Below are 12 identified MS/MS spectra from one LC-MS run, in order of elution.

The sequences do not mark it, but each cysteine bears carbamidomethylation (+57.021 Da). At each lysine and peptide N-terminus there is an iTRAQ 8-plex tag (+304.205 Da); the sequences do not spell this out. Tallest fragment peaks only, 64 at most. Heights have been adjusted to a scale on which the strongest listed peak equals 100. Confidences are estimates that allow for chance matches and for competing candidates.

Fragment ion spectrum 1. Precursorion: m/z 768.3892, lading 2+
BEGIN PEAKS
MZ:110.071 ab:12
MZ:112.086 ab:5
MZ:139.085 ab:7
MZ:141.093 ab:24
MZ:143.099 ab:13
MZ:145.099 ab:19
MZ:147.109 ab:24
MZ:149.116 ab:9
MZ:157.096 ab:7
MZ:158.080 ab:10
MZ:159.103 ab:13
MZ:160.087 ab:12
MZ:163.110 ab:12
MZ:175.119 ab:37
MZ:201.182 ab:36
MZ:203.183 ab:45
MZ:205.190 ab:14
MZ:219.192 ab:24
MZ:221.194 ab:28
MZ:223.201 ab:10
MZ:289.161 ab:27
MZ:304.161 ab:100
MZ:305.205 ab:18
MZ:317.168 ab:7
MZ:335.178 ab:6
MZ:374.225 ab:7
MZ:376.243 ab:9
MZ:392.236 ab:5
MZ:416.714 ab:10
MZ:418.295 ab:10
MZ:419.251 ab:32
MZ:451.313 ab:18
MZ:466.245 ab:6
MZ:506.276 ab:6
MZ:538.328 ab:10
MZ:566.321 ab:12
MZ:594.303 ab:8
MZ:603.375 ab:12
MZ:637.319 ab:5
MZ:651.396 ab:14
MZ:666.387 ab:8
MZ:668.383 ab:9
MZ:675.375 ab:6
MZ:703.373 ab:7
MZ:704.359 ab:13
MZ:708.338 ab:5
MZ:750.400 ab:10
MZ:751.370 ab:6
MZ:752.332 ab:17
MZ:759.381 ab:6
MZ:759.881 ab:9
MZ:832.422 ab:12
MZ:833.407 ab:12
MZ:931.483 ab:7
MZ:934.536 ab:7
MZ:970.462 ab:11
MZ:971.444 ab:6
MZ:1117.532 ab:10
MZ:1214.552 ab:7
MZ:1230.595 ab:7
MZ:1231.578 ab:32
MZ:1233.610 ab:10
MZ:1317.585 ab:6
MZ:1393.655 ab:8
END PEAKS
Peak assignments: 175.119 = y(1); 304.161 = y(2); 704.359 = y(6); 833.407 = y(7); 970.462 = y(8); 1117.532 = y(9); 419.251 = b(1); 566.321 = b(2); 703.373 = b(3); 832.422 = b(4); 931.483 = b(5); 466.245 = b(5)(2+); 538.328 = a(2); 675.375 = a(3); 759.381 = p-H2O(2+); 759.881 = p-NH3(2+); 110.071 = H immonium; 112.086 = R-NH3 immonium
Candidate: NFHEVVSDER, probability 99%
Bond coverage: 7 of 9 | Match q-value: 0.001 | Protein: Protein disulfide-isomerase (C7M84_004883, A0A423TJ95)

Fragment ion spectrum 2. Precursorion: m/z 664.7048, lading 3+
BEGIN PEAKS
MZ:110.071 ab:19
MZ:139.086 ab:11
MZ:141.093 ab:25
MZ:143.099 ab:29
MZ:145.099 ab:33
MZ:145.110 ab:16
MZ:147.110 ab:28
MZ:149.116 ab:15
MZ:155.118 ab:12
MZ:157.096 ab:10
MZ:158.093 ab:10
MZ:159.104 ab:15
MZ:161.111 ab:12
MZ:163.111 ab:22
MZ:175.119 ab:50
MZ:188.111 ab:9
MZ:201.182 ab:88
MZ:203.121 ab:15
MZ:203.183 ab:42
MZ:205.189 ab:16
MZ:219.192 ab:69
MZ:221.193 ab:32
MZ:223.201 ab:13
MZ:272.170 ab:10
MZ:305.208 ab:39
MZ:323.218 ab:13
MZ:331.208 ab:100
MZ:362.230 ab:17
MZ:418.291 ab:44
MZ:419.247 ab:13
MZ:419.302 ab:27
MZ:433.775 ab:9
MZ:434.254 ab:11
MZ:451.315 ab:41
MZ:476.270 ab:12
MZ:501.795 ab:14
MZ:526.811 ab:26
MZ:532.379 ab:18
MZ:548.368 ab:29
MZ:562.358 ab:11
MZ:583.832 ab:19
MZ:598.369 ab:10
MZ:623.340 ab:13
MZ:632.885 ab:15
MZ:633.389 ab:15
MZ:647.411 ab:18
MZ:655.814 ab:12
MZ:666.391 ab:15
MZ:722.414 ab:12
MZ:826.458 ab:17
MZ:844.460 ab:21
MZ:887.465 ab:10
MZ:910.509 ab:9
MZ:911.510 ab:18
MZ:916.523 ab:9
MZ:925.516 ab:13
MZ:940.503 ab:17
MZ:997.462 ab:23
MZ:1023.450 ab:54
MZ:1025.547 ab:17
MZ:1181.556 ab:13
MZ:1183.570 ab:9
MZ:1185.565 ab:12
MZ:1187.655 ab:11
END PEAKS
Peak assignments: 175.119 = y(1); 272.170 = y(2); 598.369 = y(5); 826.458 = y(7); 940.503 = y(8); 434.254 = b(1); 433.775 = b(2)(2+); 526.811 = b(4)(2+); 583.832 = b(5)(2+); 158.093 = y(1)-NH3
Candidate: EKADNPMVQVPR, probability 90%
Bond coverage: 7 of 11 | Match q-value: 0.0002 | Protein: Translocation protein SEC63-like (C7M84_007788, A0A423TB76)

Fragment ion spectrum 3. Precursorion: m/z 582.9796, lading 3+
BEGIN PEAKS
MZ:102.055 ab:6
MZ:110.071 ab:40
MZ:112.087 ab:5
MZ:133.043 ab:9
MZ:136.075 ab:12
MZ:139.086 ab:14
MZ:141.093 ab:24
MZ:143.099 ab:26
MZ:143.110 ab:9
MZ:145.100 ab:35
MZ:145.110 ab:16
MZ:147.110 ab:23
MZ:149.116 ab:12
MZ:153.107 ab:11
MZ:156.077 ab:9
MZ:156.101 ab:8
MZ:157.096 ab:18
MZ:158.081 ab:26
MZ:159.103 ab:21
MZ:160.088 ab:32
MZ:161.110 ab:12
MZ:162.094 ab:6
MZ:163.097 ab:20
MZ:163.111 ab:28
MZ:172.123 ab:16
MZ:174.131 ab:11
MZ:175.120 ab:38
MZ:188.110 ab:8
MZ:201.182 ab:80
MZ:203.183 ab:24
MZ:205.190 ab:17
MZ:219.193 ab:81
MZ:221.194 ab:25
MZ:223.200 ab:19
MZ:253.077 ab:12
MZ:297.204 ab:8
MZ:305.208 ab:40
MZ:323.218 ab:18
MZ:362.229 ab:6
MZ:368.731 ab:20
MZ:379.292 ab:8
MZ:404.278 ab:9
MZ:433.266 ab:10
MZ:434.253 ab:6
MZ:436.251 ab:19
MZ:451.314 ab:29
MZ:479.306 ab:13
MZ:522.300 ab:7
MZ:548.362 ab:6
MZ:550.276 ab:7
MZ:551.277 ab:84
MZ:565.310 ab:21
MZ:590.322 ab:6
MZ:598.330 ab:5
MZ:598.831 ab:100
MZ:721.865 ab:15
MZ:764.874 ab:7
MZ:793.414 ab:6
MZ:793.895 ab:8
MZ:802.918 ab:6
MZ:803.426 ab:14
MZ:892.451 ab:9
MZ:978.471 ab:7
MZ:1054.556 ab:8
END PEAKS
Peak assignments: 175.120 = y(1); 368.731 = y(3)(2+); 598.831 = y(7)(2+); 436.251 = b(1); 551.277 = b(2); 590.322 = y(7)-NH3(2+); 102.055 = E immonium; 112.087 = R-NH3 immonium; 305.208 = cleaved tag
Candidate: MDPTFDKER, probability 90%
Bond coverage: 4 of 8 | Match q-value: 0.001

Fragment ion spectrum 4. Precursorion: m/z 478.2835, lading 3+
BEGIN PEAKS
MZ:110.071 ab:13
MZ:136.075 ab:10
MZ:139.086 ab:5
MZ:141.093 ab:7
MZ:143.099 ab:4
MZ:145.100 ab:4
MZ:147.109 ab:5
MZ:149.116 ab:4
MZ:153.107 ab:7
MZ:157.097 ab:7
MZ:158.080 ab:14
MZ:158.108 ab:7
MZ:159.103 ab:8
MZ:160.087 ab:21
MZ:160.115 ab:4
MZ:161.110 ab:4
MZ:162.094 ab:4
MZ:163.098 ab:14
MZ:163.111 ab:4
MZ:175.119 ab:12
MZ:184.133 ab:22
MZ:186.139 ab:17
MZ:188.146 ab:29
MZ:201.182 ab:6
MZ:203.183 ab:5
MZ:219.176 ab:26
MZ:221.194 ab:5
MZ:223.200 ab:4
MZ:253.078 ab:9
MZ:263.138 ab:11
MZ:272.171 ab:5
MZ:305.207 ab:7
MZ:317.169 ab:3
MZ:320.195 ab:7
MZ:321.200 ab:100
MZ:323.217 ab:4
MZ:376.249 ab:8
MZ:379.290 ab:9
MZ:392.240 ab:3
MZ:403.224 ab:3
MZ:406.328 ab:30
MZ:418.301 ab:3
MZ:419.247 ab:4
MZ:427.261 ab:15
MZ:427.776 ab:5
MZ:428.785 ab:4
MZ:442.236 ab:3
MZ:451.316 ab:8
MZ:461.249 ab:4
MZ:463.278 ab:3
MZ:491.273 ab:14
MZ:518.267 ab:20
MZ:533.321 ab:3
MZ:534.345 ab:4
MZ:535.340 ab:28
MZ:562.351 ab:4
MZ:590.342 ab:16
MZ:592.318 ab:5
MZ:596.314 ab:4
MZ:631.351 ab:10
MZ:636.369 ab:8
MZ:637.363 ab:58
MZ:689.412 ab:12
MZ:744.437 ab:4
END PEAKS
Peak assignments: 175.119 = y(1); 461.249 = y(4); 518.267 = y(5); 631.351 = y(6); 744.437 = y(7); 491.273 = b(2); 590.342 = b(3); 689.412 = b(4); 463.278 = a(2); 562.351 = a(3)
Candidate: GEVVIIGATNR, probability 90%
Bond coverage: 7 of 10 | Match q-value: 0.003 | Protein: Tat-binding homolog 7 (C7M84_019902, A0A3R7QB34)

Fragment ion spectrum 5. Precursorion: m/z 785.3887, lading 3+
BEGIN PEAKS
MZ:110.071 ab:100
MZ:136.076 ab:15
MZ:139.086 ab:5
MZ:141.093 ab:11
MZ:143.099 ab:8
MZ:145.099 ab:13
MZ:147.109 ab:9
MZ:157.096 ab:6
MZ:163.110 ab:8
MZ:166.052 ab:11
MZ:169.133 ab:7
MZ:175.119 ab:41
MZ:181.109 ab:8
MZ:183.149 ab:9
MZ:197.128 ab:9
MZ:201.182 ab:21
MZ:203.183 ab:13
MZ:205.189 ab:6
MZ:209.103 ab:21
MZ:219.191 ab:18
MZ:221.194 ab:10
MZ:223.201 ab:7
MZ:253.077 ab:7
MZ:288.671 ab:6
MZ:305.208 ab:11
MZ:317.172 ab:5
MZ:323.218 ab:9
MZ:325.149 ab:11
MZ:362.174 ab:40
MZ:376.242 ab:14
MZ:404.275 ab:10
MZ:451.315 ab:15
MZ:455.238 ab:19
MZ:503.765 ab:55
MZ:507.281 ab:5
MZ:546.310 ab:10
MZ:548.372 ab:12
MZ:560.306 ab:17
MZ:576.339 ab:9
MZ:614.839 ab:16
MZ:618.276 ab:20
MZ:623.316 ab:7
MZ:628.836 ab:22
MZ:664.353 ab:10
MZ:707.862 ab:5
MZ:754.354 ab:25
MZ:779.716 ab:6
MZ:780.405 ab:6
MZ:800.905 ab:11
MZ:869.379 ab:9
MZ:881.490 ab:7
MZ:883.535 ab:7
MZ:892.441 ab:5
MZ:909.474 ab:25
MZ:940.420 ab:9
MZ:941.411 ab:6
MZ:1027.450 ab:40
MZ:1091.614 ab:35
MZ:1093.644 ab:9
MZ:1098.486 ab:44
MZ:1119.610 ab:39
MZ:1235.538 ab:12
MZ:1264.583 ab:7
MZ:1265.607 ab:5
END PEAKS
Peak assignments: 175.119 = y(1); 623.316 = y(5); 754.354 = y(6); 869.379 = y(7); 940.420 = y(8); 1027.450 = y(9); 1098.486 = y(10); 1235.538 = y(11); 618.276 = y(11)(2+); 576.339 = b(2); 288.671 = b(2)(2+); 909.474 = b(5); 455.238 = b(5)(2+); 503.765 = b(6)(2+); 1119.610 = b(7); 560.306 = b(7)(2+); 628.836 = b(8)(2+); 664.353 = b(9)(2+); 707.862 = b(10)(2+); 800.905 = b(12)(2+); 892.441 = b(5)-NH3; 1091.614 = a(7); 779.716 = p-NH3(3+); 181.109 = internal HA-CO; 209.103 = internal HA; 110.071 = H immonium; 136.076 = Y immonium
Candidate: RDFGEPIHASADMYGLDR, probability 99%
Bond coverage: 11 of 17 | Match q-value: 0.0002 | Protein: NADH dehydrogenase (C7M84_021352, A0A423U8Q2)

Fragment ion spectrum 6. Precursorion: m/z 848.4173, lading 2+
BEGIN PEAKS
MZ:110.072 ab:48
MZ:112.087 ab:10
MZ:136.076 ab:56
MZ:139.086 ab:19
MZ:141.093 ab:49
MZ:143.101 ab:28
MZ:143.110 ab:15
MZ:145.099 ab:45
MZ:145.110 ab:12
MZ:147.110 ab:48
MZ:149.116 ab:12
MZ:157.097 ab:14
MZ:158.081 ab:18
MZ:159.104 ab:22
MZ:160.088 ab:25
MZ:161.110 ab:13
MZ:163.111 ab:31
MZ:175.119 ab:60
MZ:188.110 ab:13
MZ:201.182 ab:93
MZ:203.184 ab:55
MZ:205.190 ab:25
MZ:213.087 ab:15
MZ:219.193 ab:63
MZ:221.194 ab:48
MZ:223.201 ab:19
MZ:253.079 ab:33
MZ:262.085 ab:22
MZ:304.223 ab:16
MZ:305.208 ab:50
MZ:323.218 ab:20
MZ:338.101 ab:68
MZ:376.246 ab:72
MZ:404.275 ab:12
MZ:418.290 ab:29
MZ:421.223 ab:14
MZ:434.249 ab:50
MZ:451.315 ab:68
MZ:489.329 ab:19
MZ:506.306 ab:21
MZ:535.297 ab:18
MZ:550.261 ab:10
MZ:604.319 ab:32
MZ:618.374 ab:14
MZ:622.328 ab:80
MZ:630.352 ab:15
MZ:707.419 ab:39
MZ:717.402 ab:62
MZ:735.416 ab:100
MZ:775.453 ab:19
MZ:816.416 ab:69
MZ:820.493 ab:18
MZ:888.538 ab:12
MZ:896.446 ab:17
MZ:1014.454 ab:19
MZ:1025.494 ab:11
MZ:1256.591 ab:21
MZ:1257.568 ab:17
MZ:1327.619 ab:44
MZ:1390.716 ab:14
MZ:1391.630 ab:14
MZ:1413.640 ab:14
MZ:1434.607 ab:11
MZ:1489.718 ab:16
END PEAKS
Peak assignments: 175.119 = y(1); 376.246 = b(1); 489.329 = b(2); 618.374 = b(3); 421.223 = y(3)-CH4SO; 550.261 = y(4)-CH4SO; 1014.454 = y(8)-CH4SO; 816.416 = p-CH4SO(2+); 112.087 = R-NH3 immonium; 136.076 = Y immonium
Candidate: ALETSFEEM(+15.99)YR, probability 90%
Bond coverage: 4 of 10 | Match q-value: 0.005 | Protein: Methionine aminopeptidase (C7M84_014954, A0A423SS39)

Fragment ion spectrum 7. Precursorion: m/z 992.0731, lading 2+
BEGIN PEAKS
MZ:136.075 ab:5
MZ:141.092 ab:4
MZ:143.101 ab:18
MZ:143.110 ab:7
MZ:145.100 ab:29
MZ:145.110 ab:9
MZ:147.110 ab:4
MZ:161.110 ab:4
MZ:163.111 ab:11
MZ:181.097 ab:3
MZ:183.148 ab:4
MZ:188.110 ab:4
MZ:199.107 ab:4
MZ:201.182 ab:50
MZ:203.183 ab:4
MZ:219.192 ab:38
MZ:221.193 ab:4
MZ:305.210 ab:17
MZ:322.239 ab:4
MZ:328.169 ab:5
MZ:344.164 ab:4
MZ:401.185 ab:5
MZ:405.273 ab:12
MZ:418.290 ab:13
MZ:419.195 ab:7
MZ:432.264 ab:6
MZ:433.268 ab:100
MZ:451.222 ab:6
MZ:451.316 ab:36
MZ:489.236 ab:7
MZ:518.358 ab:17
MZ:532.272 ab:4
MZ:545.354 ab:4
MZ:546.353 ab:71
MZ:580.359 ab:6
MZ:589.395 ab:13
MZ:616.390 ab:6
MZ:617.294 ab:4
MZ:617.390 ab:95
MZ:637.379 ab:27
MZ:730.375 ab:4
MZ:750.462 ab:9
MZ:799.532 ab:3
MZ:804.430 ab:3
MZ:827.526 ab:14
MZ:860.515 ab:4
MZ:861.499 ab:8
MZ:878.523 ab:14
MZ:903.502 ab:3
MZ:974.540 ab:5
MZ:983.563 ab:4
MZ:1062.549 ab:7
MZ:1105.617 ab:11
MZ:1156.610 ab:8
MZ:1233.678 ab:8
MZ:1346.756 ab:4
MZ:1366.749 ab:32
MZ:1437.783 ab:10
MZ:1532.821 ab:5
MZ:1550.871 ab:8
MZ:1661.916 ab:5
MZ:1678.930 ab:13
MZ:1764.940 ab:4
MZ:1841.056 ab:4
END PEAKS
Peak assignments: 451.316 = y(1); 580.359 = y(2); 637.379 = y(3); 750.462 = y(4); 878.523 = y(5); 1156.610 = y(7); 1366.749 = y(9); 1437.783 = y(10); 1550.871 = y(11); 433.268 = b(1); 546.353 = b(2); 617.390 = b(3); 827.526 = b(5); 1105.617 = b(7); 1233.678 = b(8); 1346.756 = b(9); 1532.821 = b(11); 860.515 = y(5)-H2O; 861.499 = y(5)-NH3; 405.273 = a(1); 518.358 = a(2); 589.395 = a(3); 799.532 = a(5); 983.563 = p-NH3(2+); 489.236 = internal PIYD; 617.294 = internal PIYDQ; 730.375 = internal PIYDQL; 136.075 = Y immonium; 305.210 = cleaved tag
Candidate: QLAPIYDQLGEK, probability 99%
Bond coverage: 9 of 11 | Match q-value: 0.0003

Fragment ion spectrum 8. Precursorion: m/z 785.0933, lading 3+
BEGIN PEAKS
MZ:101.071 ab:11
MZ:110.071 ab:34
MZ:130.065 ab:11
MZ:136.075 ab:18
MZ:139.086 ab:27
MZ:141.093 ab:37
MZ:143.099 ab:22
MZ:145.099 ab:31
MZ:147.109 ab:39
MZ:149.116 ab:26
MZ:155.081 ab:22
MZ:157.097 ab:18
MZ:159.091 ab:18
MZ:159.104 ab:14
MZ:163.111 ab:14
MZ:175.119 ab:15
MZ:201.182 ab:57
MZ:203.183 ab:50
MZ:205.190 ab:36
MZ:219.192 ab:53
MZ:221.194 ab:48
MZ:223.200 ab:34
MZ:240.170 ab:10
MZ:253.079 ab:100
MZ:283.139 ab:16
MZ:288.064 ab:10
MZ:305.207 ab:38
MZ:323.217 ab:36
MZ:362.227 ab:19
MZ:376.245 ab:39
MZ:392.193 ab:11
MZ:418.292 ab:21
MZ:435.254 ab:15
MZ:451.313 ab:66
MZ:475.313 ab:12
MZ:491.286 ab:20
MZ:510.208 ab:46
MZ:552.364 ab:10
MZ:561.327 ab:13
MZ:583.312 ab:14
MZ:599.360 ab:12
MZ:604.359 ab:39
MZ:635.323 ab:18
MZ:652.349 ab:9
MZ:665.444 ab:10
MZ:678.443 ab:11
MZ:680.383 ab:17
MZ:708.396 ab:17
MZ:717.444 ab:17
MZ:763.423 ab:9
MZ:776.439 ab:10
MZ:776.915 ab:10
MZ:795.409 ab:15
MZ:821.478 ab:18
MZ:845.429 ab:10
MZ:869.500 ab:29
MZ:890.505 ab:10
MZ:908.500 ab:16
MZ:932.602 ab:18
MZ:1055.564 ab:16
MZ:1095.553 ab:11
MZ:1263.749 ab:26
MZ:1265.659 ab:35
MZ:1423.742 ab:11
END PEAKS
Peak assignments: 451.313 = y(1); 869.500 = y(5); 435.254 = y(5)(2+); 376.245 = b(1); 561.327 = b(3); 708.396 = b(4); 821.478 = b(5); 908.500 = b(6); 890.505 = b(6)-H2O; 101.071 = Q immonium; 136.075 = Y immonium
Candidate: AGQFLSQEAFTPGTYK, probability 90%
Bond coverage: 7 of 15 | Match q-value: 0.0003 | Protein: hydroxyisourate hydrolase (C7M84_009623, A0A423T6F6)

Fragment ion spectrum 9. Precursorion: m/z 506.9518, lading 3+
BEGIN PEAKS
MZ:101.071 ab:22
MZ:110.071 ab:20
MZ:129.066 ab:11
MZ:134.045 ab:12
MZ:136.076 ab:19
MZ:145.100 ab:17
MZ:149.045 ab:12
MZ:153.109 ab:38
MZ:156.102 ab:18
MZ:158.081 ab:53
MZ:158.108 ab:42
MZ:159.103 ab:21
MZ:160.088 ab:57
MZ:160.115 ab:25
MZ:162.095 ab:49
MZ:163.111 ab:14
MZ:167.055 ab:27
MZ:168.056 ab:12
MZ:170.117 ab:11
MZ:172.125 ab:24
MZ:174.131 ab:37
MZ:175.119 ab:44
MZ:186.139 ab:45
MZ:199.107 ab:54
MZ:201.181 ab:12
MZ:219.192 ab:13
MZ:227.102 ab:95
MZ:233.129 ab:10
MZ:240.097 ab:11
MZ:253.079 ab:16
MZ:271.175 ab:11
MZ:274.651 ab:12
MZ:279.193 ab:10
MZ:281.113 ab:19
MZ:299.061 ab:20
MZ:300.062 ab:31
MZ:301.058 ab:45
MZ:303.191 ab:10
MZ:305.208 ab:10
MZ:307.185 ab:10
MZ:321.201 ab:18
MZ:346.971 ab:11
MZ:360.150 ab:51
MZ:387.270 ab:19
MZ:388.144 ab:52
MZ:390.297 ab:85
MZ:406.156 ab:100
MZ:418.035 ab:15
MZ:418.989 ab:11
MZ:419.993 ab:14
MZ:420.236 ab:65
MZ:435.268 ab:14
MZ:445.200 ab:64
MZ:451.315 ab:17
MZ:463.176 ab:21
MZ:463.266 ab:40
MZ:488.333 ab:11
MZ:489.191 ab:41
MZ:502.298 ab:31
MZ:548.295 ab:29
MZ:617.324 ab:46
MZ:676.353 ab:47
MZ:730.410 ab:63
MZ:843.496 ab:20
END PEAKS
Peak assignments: 175.119 = y(1); 387.270 = y(3); 502.298 = y(4); 617.324 = y(5); 730.410 = y(6); 843.496 = y(7); 420.236 = b(1); 548.295 = b(2); 676.353 = b(3); 271.175 = y(2)-NH3; 101.071 = Q immonium
Candidate: DQQILDDVLR, probability 99%
Bond coverage: 8 of 9 | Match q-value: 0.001

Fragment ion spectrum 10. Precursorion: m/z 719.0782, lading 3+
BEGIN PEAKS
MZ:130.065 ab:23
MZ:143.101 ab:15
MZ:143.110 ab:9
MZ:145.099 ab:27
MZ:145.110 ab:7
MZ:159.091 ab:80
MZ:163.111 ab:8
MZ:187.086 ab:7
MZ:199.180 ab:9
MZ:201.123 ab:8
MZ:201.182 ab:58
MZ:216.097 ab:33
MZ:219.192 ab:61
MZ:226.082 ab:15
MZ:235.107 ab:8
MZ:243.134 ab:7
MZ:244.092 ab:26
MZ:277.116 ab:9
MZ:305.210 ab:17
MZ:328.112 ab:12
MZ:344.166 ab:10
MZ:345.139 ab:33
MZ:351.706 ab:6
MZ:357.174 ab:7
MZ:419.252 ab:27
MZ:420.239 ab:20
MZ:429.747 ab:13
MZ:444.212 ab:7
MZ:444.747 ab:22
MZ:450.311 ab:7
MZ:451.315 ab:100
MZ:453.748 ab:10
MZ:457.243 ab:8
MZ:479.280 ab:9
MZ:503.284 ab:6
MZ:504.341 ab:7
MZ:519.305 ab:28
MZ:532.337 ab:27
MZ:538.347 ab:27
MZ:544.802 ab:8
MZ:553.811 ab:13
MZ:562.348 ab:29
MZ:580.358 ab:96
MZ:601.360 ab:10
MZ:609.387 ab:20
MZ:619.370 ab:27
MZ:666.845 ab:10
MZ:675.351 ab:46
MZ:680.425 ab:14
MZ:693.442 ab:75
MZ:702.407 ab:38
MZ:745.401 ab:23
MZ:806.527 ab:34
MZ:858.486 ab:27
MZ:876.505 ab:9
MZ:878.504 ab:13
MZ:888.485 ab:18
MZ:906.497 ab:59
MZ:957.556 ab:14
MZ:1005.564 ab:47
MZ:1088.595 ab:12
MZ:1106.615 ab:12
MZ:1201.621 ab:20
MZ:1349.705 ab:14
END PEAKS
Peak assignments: 451.315 = y(1); 580.358 = y(2); 693.442 = y(3); 806.527 = y(4); 419.252 = b(1); 532.337 = b(2); 619.370 = b(3); 906.497 = b(5); 1005.564 = b(6); 1106.615 = b(7); 1349.705 = b(9); 562.348 = y(2)-H2O; 601.360 = b(3)-H2O; 702.407 = b(4)-H2O; 888.485 = b(5)-H2O; 1088.595 = b(7)-H2O; 504.341 = a(2); 878.504 = a(5); 201.123 = internal LS; 216.097 = internal TN; 226.082 = internal NE-H2O; 243.134 = internal EL; 244.092 = internal NE; 345.139 = internal TNE; 357.174 = internal NEL; 159.091 = W immonium; 305.210 = cleaved tag
Candidate: NLSTWVTNELLEK, probability 99%
Bond coverage: 10 of 12 | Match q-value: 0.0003 | Protein: Hrp65 protein (C7M84_020310, A0A423SCI3)

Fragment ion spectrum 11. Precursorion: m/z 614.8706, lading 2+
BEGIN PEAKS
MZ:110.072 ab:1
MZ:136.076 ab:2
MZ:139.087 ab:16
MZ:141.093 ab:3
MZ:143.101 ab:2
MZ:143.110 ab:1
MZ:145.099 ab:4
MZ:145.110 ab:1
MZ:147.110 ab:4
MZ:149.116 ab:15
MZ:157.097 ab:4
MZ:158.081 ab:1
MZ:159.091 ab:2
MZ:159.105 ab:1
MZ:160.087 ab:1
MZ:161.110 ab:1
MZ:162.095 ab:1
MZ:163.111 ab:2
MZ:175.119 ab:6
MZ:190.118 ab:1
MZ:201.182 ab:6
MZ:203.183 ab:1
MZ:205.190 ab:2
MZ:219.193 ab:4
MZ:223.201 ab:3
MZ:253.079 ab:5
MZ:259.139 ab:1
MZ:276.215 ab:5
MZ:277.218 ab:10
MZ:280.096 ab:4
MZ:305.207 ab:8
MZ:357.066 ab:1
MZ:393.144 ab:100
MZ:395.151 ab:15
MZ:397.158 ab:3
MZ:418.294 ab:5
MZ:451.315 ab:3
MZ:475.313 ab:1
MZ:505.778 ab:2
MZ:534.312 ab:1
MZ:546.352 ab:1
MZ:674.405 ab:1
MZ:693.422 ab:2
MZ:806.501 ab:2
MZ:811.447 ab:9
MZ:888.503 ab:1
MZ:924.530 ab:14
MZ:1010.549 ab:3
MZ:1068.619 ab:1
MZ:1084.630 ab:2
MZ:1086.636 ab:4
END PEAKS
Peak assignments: 175.119 = y(1); 811.447 = y(7); 418.294 = b(1); 475.313 = b(2); 546.352 = b(3); 693.422 = b(4); 806.501 = b(5); 259.139 = y(2)-NH3
Candidate: LGAFLFTR, probability 90%
Bond coverage: 6 of 7 | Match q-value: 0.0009 | Protein: Uncharacterized protein (C7M84_023318, A0A3R7PV47)

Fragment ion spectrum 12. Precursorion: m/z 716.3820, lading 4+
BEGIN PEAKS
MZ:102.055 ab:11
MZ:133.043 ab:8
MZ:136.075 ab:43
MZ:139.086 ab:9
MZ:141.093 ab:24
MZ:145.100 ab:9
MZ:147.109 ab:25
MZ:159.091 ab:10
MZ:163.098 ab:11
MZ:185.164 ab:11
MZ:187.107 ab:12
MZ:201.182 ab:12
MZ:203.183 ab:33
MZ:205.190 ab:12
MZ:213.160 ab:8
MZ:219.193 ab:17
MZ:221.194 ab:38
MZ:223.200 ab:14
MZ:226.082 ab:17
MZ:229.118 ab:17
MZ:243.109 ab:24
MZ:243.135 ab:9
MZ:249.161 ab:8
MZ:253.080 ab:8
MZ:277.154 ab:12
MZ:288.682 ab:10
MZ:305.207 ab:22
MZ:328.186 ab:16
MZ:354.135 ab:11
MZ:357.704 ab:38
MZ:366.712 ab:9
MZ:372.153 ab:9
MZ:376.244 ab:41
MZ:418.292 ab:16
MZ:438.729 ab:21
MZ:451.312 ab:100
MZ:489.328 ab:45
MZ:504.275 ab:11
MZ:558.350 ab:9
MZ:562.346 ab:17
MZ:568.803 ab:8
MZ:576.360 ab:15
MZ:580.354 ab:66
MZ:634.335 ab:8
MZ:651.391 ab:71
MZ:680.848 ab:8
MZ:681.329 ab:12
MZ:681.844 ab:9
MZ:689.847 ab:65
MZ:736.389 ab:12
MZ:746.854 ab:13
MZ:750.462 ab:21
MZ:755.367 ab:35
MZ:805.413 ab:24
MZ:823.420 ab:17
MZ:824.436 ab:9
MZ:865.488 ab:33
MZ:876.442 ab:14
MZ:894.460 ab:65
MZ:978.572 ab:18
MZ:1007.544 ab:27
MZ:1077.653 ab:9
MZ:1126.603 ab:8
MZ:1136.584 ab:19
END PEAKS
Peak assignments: 451.312 = y(1); 580.354 = y(2); 651.391 = y(3); 750.462 = y(4); 865.488 = y(5); 978.572 = y(6); 1077.653 = y(7); 376.244 = b(1); 489.328 = b(2); 576.360 = b(3); 736.389 = b(4); 823.420 = b(5); 894.460 = b(6); 1007.544 = b(7); 1136.584 = b(8); 562.346 = y(2)-H2O; 558.350 = b(3)-H2O; 805.413 = b(5)-H2O; 876.442 = b(6)-H2O; 185.164 = internal LV-CO; 213.160 = internal LV; 229.118 = internal ID; 277.154 = internal YL; 328.186 = internal VID; 102.055 = E immonium; 133.043 = C(cam) immonium; 136.075 = Y immonium; 305.207 = cleaved tag
Candidate: ALSCSALENQMYLVIDVAEK, probability 99%
Bond coverage: 15 of 19 | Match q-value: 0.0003 | Protein: Putative vanin-like protein 1 (C7M84_010295, A0A3R7Q8P6)

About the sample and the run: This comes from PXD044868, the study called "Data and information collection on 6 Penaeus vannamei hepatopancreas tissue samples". Taxon: Penaeus vannamei. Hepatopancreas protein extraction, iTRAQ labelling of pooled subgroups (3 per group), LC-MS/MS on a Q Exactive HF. For digestion, trypsin was used. Mass spectrometer: Q Exactive HF.